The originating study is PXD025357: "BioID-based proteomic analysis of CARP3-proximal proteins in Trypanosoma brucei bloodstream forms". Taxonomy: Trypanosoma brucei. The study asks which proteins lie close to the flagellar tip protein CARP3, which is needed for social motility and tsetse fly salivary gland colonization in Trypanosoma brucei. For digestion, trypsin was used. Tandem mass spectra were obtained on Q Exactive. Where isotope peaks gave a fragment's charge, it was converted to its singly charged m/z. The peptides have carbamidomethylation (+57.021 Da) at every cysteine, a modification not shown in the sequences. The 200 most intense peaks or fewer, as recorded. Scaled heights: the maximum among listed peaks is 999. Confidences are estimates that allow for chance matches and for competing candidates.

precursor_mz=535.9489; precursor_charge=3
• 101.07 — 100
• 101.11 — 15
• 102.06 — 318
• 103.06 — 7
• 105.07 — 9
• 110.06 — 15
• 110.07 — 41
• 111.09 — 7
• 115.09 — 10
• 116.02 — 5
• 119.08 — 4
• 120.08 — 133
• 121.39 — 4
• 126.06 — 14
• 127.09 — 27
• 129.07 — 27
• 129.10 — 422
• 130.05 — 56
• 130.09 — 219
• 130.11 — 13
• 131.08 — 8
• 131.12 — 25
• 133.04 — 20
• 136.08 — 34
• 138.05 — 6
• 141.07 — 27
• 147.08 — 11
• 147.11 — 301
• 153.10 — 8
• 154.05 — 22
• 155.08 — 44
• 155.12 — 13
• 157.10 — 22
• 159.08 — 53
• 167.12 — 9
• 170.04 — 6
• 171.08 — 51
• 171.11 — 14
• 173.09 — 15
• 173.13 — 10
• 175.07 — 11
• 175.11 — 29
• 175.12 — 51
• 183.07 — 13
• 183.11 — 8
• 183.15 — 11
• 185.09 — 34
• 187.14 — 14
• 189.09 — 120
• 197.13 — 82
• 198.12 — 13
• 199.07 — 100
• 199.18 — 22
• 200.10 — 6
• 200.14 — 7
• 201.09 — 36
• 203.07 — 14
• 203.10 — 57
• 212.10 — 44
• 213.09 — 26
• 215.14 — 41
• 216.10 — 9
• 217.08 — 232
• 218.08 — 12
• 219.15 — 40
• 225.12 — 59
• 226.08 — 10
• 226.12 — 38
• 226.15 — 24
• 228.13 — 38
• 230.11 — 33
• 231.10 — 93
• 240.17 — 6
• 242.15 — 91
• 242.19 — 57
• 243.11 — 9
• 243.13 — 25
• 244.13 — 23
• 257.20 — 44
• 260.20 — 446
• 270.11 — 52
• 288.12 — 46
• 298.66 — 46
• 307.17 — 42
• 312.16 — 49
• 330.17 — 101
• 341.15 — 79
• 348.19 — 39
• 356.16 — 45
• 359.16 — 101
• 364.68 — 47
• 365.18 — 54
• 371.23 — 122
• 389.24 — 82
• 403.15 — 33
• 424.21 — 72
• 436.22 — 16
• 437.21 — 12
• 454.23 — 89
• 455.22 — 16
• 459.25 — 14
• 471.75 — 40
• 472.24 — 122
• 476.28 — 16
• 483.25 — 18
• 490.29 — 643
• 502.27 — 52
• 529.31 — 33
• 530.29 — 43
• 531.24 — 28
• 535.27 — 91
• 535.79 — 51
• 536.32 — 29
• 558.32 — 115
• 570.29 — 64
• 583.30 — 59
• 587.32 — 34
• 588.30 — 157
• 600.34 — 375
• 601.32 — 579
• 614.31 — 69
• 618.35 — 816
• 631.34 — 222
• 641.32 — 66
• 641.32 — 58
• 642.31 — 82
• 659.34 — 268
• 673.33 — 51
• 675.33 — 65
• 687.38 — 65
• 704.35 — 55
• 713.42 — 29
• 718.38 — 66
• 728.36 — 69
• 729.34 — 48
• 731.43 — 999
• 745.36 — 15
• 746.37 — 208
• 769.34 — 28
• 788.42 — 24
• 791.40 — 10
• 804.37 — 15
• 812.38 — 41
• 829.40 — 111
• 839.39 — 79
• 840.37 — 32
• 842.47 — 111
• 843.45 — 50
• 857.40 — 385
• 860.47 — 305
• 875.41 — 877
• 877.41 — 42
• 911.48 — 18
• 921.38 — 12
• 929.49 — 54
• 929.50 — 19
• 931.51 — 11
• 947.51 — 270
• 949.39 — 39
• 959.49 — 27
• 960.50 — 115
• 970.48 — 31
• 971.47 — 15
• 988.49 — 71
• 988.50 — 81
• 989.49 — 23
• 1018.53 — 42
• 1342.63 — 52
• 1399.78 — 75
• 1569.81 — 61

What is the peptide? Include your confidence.
* KKDSEASEIQTELK (confidence 99%)

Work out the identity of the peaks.
101.07 [immonium Q]; 101.11 [a1]; 102.06 [immonium E]; 103.06 [immonium E isotope]; 129.10 [b2^2]; 130.09 [y1-NH3]; 131.08 [AS-CO internal]; 141.07 [AS-H2O internal]; 147.11 [y1]; 159.08 [AS internal]; 173.09 [EA-CO internal]; 175.07 [DS-CO internal]; 183.07 [EA-H2O internal]; 189.09 [SE-CO internal]; 199.07 [SE-H2O internal]; 201.09 [EA internal]; 203.07 [DS internal]; 203.10 [TE-CO internal]; 212.10 [QT-H2O internal]; 213.09 [TE-H2O internal]; 215.14 [EI-CO internal]; 217.08 [SE internal]; 218.08 [SE internal isotope]; 225.12 [EI-H2O internal]; 230.11 [QT internal]; 231.10 [TE internal]; 240.17 [b2-NH3]; 242.15 [IQ internal]; 242.19 [y2-H2O]; 243.13 [EI internal]; 244.13 [KD internal]; 257.20 [b2]; 260.20 [y2]; 270.11 [SEA-H2O internal]; 288.12 [SEA internal]; 330.17 [b6^2]; 341.15 [QTE-H2O internal]; 359.16 [QTE internal]; 364.68 [b7-H2O^2]; 365.18 [b7-NH3^2]; 371.23 [y3-H2O]; 389.24 [y3]; 403.15 [DSEA internal]; 459.25 [b4]; 472.24 [EIQT internal]; 490.29 [y4]; 570.29 [b5-H2O]; 588.30 [b5]; 600.34 [y5-H2O]; 601.32 [y5-NH3]; 618.35 [y5]; 631.34 [a6]; 641.32 [b6-H2O]; 642.31 [b6-NH3]; 659.34 [b6]; 713.42 [y6-H2O]; 718.38 [a7]; 728.36 [b7-H2O]; 729.34 [b7-NH3]; 731.43 [y6]; 746.37 [b7]; 842.47 [y7-H2O]; 843.45 [y7-NH3]; 857.40 [b8-H2O]; 860.47 [y7]; 875.41 [b8]; 929.49 [y8-H2O]; 947.51 [y8]; 960.50 [a9]; 970.48 [b9-H2O]; 971.47 [b9-NH3]; 988.50 [b9]

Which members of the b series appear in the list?
b2, b4, b5, b6, b7, b8 and b9.

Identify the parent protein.
Variant surface glycoprotein MITAT 1.2 (P26332), residues 311 to 324.